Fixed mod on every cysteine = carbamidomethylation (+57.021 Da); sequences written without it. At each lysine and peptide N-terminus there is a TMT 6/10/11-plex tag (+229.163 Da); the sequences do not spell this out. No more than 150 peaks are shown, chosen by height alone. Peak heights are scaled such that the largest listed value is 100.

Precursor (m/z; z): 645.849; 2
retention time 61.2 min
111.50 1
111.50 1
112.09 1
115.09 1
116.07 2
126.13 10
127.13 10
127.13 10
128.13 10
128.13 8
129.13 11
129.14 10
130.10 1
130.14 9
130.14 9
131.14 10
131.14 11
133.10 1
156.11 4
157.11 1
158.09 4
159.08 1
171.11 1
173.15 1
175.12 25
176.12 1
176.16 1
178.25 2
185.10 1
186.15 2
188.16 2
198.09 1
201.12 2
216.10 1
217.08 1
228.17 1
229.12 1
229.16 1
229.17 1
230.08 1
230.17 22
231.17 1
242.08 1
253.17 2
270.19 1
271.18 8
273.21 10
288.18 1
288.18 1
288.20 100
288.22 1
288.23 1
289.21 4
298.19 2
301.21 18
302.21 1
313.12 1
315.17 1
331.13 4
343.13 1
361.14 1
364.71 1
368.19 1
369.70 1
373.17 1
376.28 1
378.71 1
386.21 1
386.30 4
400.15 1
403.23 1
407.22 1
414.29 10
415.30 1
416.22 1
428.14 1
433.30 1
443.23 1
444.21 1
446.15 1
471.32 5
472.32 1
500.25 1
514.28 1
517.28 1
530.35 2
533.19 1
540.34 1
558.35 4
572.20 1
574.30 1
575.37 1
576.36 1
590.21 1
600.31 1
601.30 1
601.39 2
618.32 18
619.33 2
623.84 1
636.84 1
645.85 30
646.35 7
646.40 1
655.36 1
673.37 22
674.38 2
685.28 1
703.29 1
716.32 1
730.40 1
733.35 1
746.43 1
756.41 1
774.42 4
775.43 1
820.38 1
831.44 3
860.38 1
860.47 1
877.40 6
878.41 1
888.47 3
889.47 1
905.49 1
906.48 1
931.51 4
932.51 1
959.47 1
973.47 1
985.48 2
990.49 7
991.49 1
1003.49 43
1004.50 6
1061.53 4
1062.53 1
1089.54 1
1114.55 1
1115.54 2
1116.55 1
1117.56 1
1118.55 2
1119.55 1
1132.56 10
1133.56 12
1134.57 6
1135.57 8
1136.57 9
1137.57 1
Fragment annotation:
| m/z | ion |
|---|---|
| 288.20 | y2 |
| 1003.49 | b9 |
| 645.85 | precursor^2 |
| 175.12 | y1 |
| 673.37 | b5 |
| 230.17 | intact tag |
| 301.21 | b1 |
| 618.32 | y6 |
| 129.13 | reporter ion |
| 131.14 | reporter ion |
| 128.13 | reporter ion |
| 131.14 | reporter ion |
| 126.13 | reporter ion |
| 129.14 | reporter ion |
| 273.21 | a1 |
| 127.13 | reporter ion |
| 127.13 | reporter ion |
| 414.29 | b2 |
| 130.14 | reporter ion |
| 130.14 | reporter ion |
| 128.13 | reporter ion |
| 271.18 | y2-NH3 |
| 646.35 | precursor^2 13C |
| 990.49 | y10 |
| 1004.50 | b9 13C |
| 877.40 | y9 |
| 471.32 | b3 |
| 158.09 | y1-NH3 |
| 289.21 | y2 13C |
| 558.35 | b4 |
| 774.42 | b6 |
| 331.13 | int(DTGG) |
| 386.30 | a2 |
| 888.47 | b8 |
| 831.44 | b7 |
| 985.48 | b9-H2O |
| 674.38 | b5 13C |
| 201.12 | int(DI-CO) |
| 619.33 | y6 13C |
| 530.35 | a4 |
| 517.28 | y5 |
| 991.49 | y10 13C |
| 820.38 | y8 |
| 386.21 | y3-NH3 |
| 230.08 | int(GGD) |
| 733.35 | y7 |
| 112.09 | immonium R-NH3 |
| 655.36 | b5-H2O |
| 157.11 | y1-H2O |
| 270.19 | y2-H2O |
| 746.43 | a6 |
| 878.41 | y9 13C |
| 601.30 | y6-NH3 |
| 159.08 | int(TG) |
| 443.23 | y4-NH3 |
| 373.17 | int(LGSD) |
| 716.32 | y7-NH3 |
| 636.84 | precursor-H2O^2 |
| 361.14 | int(GSDT) |
| 500.25 | y5-NH3 |
| 889.47 | b8 13C |
| 216.10 | int(TGG) |
| 540.34 | b4-H2O |
| 231.17 | intact tag 13C |
| 302.21 | b1 13C |
| 217.08 | int(DT) |
| 860.47 | a8 |
| 403.23 | y3 |
| 176.12 | y1 13C |
| 756.41 | b6-H2O |
| 860.38 | y9-NH3 |
| 775.43 | b6 13C |
| 198.09 | int(TGG-H2O) |
| 171.11 | int(LG) |
| 415.30 | b2 13C |
| 472.32 | b3 13C |
| 600.31 | y6-H2O |
| 229.12 | int(DI) |
Candidate peptides:
1. ALGSDTGGDIR: very high
Formula: C50[13C]4H92N15[15N]O20
Calculated mass: 1289.6778 Da
Intensity explained: 82%
Organism: Desulfitobacterium hafniense
Measured neutral mass: 1289.683 Da
Residues the ladder does not order: none

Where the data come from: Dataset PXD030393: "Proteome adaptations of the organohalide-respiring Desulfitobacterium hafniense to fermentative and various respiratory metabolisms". Sample from Desulfitobacterium hafniense DCB-2. Sample details: strain: DCB-2; material: cells; extract: OFF-Gel peptide fraction; fraction: 01. Cleavage enzyme: trypsin. The instrument in this experiment was Orbitrap Fusion Lumos; ions were fragmented by HCD.